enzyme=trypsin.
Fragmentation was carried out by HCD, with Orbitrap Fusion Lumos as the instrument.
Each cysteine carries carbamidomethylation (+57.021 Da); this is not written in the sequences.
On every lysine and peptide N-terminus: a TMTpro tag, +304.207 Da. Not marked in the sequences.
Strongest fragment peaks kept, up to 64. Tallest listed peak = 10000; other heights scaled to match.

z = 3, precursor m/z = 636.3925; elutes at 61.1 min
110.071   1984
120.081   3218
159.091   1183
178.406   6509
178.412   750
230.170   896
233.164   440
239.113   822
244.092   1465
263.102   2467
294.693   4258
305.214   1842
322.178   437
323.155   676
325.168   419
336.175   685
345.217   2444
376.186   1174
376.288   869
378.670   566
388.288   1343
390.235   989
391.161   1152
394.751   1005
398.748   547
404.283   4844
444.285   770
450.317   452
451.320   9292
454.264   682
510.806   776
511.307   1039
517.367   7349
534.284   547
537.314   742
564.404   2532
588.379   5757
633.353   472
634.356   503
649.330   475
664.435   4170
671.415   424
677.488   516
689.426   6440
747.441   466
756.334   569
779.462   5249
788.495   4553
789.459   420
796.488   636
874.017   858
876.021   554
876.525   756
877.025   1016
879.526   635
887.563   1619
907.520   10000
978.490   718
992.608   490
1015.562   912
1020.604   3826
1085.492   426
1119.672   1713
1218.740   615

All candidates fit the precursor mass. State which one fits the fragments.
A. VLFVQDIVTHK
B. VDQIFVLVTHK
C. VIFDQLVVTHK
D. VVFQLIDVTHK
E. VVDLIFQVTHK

VIFDQLVVTHK (C). Tally of matched b and y ions: 12 for A, 11 for B, 17 for C, 10 for D and 10 for E.

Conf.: 0.99
Peak labels:
451.32  y1
588.38  y2
294.69  y2²⁺
689.43  y3
345.22  y3²⁺
788.50  y4
394.75  y4²⁺
887.56  y5
444.29  y5²⁺
404.28  b1
517.37  b2
664.44  b3
779.46  b4
907.52  b5
1020.60  b6
1119.67  b7
1218.74  b8
671.42  y3-H2O
376.29  a1
879.53  a5
992.61  a6
239.11  int TH
244.09  int DQ
263.10  int FD
376.19  int IFD
391.16  int FDQ
110.07  immonium H
120.08  immonium F
305.21  intact tag